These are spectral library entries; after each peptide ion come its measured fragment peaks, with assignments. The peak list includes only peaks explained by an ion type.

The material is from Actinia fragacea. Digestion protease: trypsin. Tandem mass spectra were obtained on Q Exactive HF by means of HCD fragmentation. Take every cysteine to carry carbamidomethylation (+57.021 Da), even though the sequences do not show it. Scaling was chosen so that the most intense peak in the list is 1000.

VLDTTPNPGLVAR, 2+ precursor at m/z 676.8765
175.1183; 57 <y1+>
185.1640; 300 <a2+>
201.1224; 92 <int LD-CO>
212.1020; 53 <int PN>
213.1588; 168 <b2+>
217.0812; 52 <int DT>
229.1173; 59 <int LD>
246.1552; 33 <y2+>
312.1540; 62 <int LDT-H2O>
328.1850; 88 <b3+>
330.1652; 40 <int LDT>
345.2233; 31 <y3+>
411.2211; 29 <b4-H2O+>
412.2413; 63 <y8++>
512.2700; 43 <b5-H2O+>
612.3793; 151 <y6+>
726.4210; 36 <y7+>
823.4740; 1000 <y8+>
924.5214; 139 <y9+>
1025.5677; 127 <y10+>
1140.5950; 300 <y11+>
Confidence in the match: 99%

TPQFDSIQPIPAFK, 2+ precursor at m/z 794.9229
101.0707; 334 <imm(Q)>
120.0804; 260 <imm(F)>
129.1016; 121 <y1-H2O+>
130.0855; 71 <y1-NH3+>
147.1119; 135 <y1+>
169.0961; 113 <int PA>
171.1117; 163 <a2+>
199.1064; 151 <b2+>
201.1221; 89 <int SI>
226.1178; 202 <int PQ>
235.1071; 55 <int FD-CO>
263.1017; 71 <int FD>
294.1802; 237 <y2+>
316.1641; 96 <int PAF>
327.1629; 84 <b3+>
365.2171; 51 <y3+>
462.2681; 1000 <y4+>
474.2312; 78 <b4+>
488.2108; 110 <int PQFD>
589.2606; 78 <b5+>
658.2751; 68 <b6-H2O+>
672.4038; 329 <y6+>
744.3851; 53 <y13++>
783.4308; 135 <y7-NH3+>
786.4117; 49 <prec-NH3++>
913.5439; 69 <y8+>
917.4258; 159 <b8+>
1000.5708; 115 <y9+>
1115.6088; 183 <y10+>
1262.6770; 198 <y11+>
1390.7247; 113 <y12+>
Confidence in the match: 99%

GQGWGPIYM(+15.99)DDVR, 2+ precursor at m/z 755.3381
101.0709; 136 <imm(Q)>
136.0751; 708 <imm(Y)>
155.0806; 166 <int GP>
159.0909; 445 <imm(W)>
169.0598; 210 <b2-NH3+>
175.1181; 324 <y1+>
183.1483; 260 <int PI-CO>
186.0864; 483 <b2+>
211.1430; 139 <int PI>
216.1125; 131 <int GW-CO>
226.0810; 169 <b3-NH3+>
243.1076; 407 <b3+>
244.1072; 214 <int GW>
274.1860; 640 <y2+>
401.1912; 223 <a4+>
429.1824; 141 <b4+>
486.2063; 114 <b5+>
512.7394; 213 <y8++>
541.2493; 157 <y9++>
651.2700; 149 <y5+>
750.3346; 157 <y6-CH4SO+>
814.3354; 526 <y6+>
960.4725; 511 <y8-CH4SO+>
1017.4943; 845 <y9-CH4SO+>
1024.4698; 644 <y8+>
1081.4877; 1000 <y9+>
1260.5902; 222 <y11-CH4SO+>
1324.5923; 245 <y11+>
Confidence in the match: 99%

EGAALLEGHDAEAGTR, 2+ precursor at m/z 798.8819
110.0717; 212 <imm(H)>
175.1193; 565 <y1+>
187.0714; 121 <b2+>
215.1398; 103 <int LE-CO>
240.0984; 145 <b3-H2O+>
243.1345; 268 <int LE>
258.1088; 361 <b3+>
311.1352; 378 <b4-H2O+>
313.1867; 132 <int GAAL>
329.1463; 462 <b4+>
333.1901; 113 <y3+>
404.2248; 227 <y4+>
414.2353; 249 <a5+>
424.2189; 273 <b5-H2O+>
442.2318; 348 <b5+>
521.7321; 108 <y10++>
578.2723; 197 <y11++>
604.3060; 510 <y6+>
634.8139; 172 <y12++>
635.3154; 223 <y12++ isotope>
719.3315; 315 <y7+>
789.8766; 358 <prec-H2O++>
856.3878; 304 <y8+>
913.4108; 974 <y9+>
1024.4420; 159 <y10-H2O+>
1042.4540; 1000 <y10+>
1155.5389; 981 <y11+>
1175.5277; 97 <b12-H2O+>
1268.6187; 190 <y12+>
Confidence in the match: 99%

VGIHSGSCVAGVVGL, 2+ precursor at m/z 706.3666
110.0711; 867 <imm(H)>
129.1017; 368 <a2+>
132.1012; 157 <y1+>
133.0423; 152 <imm(C(cam))>
157.0965; 381 <b2+>
171.1122; 170 <y2-H2O+>
189.1225; 216 <y2+>
228.1333; 150 <int VAG>
288.1898; 221 <y3+>
338.1805; 121 <int IHS>
449.2124; 156 <b9++>
484.7315; 142 <b10++>
513.2430; 306 <b11++>
798.3493; 159 <b8+>
897.4218; 202 <b9+>
968.4550; 140 <b10+>
1025.4766; 1000 <b11+>
1096.5487; 205 <a12+>
1124.5449; 599 <b12+>
Confidence in the match: 99%

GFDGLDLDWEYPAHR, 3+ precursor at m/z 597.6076
102.0548; 70 <imm(E)>
110.0709; 62 <imm(H)>
120.0804; 1000 <imm(F)>
136.0751; 210 <imm(Y)>
143.1174; 115 <int GL-CO>
159.0911; 163 <imm(W)>
171.1118; 89 <int GL>
175.1180; 142 <y1+>
177.1014; 721 <a2+>
201.1223; 131 <int LD-CO>
205.0963; 165 <b2+>
229.1168; 79 <int LD>
240.6363; 54 <y4++>
263.1012; 61 <int FD>
286.1384; 119 <int DGL>
320.1224; 83 <b3+>
322.1682; 42 <y5++>
344.1426; 59 <int DLD>
401.1646; 108 <int DGLD>
480.2646; 425 <y4+>
643.3276; 234 <y5+>
772.3671; 174 <y6+>
958.4459; 188 <y7+>
1073.4789; 184 <y8+>
1301.5797; 54 <y10+>
Confidence in the match: 99%